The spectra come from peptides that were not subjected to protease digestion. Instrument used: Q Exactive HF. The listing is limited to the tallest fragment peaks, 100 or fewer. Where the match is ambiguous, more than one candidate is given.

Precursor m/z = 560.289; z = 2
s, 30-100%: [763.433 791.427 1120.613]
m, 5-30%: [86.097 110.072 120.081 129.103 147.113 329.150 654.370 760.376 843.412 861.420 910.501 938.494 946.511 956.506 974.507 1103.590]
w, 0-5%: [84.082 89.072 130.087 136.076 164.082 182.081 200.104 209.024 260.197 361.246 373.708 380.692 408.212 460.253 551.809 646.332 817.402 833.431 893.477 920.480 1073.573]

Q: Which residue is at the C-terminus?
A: Tyrosine, i.e. Y.

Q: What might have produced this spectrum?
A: AQLRGQHFY (firm, 99%)

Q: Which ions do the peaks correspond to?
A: {"182.081": "y1", "329.150": "y2", "920.480": "y7", "200.104": "b2", "654.370": "b6", "791.427": "b7", "938.494": "b8", "763.433": "a7", "910.501": "a8", "86.097": "Imm-L/I", "110.072": "Imm-H", "120.081": "Imm-F", "136.076": "Imm-Y"}

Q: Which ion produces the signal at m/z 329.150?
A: That's y2 at m/z 329.150, in other words the last 2 residues (FY), charge 1+.

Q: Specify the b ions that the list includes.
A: b2, b6, b7 and b8.

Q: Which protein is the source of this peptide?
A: Thyroid receptor-interacting protein 6 (TRIP6, Q15654), residues 312 to 320.

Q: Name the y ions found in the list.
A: y1, y2 and y7.